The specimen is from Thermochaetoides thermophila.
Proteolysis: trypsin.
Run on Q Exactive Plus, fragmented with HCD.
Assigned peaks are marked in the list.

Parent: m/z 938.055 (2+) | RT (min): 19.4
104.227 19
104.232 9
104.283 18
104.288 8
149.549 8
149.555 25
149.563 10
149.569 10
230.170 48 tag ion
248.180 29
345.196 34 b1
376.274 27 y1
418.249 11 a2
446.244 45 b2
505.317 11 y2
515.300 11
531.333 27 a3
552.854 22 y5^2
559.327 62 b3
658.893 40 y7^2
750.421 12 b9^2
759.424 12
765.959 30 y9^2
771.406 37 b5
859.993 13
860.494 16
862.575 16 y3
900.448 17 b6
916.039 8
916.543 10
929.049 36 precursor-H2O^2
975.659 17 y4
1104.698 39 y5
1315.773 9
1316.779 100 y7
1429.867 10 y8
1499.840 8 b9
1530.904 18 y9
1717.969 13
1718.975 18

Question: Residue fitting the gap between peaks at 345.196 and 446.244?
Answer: Gap of 101.048 observed, consistent with residue mass 101.048 for threonine (T).

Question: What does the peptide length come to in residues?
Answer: 10 residues.

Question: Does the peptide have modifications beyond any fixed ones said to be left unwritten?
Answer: Yes, the peptide bears a TMT 6/10/11-plex tag on the N-terminus, a TMT 6/10/11-plex tag on K8 and a TMT 6/10/11-plex tag on K10.

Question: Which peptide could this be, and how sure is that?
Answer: [+229.1629]-DTLPDELK[+229.1629]EK[+229.1629]
How sure: 0.99